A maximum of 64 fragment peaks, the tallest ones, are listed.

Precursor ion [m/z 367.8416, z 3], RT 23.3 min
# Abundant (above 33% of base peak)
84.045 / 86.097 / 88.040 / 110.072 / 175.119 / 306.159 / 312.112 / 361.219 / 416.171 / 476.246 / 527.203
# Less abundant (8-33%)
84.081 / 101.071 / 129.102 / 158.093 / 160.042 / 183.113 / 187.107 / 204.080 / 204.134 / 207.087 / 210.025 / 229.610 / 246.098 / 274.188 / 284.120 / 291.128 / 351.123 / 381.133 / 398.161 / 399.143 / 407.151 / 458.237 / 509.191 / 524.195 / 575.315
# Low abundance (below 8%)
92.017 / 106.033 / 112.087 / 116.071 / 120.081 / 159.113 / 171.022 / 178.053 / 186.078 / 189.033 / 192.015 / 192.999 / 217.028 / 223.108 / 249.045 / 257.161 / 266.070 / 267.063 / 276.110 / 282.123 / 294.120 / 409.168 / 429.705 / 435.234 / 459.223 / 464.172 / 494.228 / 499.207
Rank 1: HC[Propionamide]SQVDSVR (0.75); else another sequence or form (0.25)
Neutral mass: 1100.503 Da
Marked peaks: 476.246: y4, 84.045: imm Q-NH3, 175.119: y1, 361.219: y3, 88.040: imm D, 312.112: b2, 110.072: imm H, 527.203: b4, 575.315: y5, 399.143: b3, 284.120: a2, 458.237: y4-H2O, 158.093: y1-NH3, 509.191: b4-H2O, 274.188: y2, 381.133: b3-H2O, 101.071: imm Q, 187.107: int. SV, 159.113: int. SV-CO, 459.223: y4-NH3, 257.161: y2-NH3, 499.207: a4, 112.087: imm R-NH3

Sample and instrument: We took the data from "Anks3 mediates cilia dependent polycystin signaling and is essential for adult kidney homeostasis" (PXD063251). The sample derives from Mus musculus. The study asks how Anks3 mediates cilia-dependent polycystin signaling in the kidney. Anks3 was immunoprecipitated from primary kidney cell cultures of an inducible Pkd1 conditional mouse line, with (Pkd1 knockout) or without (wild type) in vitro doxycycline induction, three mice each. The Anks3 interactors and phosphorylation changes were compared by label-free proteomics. Sample details: strain: Pkd1 flox/flox; Pax8rtTA; TetOCre; material: primary kidney cell culture; extract: anti-Anks3 immunoprecipitate, 75 kDa gel band. Proteolysis was carried out with trypsin. Data acquired on Q Exactive Plus.